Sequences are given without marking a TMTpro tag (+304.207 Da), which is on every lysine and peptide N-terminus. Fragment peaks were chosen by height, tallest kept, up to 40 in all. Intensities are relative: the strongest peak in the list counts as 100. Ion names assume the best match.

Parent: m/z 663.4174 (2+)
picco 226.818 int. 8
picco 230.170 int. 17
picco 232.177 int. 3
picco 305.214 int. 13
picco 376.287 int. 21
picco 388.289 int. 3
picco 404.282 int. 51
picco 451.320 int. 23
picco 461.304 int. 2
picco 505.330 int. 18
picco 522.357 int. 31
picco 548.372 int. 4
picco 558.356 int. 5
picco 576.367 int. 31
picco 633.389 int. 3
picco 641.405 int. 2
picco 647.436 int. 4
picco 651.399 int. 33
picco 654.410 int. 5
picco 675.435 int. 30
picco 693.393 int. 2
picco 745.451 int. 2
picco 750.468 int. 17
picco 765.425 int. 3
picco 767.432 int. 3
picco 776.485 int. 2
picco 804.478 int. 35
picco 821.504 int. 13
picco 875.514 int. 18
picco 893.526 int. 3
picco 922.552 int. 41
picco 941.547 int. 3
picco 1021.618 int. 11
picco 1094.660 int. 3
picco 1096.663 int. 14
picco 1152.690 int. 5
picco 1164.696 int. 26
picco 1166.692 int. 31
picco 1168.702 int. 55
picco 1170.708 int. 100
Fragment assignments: 451.320 y(1) +K, 522.357 y(2) +A, 651.399 y(3) +E, 750.468 y(4) +V, 821.504 y(5) +A, 922.552 y(6) +T, 404.282 b(1) +V, 505.330 b(2) +T, 576.367 b(3) +A, 675.435 b(4) +V, 804.478 b(5) +E, 875.514 b(6) +A, 633.389 y(3)-H2O, 558.356 b(3)-H2O, 376.287 a(1), 548.372 a(3), 776.485 a(5), 654.410 prec-H2O^2, 305.214 cleaved tag
Proposed sequence: VTAVEAK (confidence 99%)
Mods: only the fixed ones
Calculated monoisotopic mass: 1324.8211 Da
Precursor error: -0.7 ppm
Backbone bonds with an ion: 6 of 6
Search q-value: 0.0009
Precursor neutral mass: 1324.820 Da

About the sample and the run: Proteolysis was carried out with trypsin. Data were collected on Orbitrap Fusion Lumos.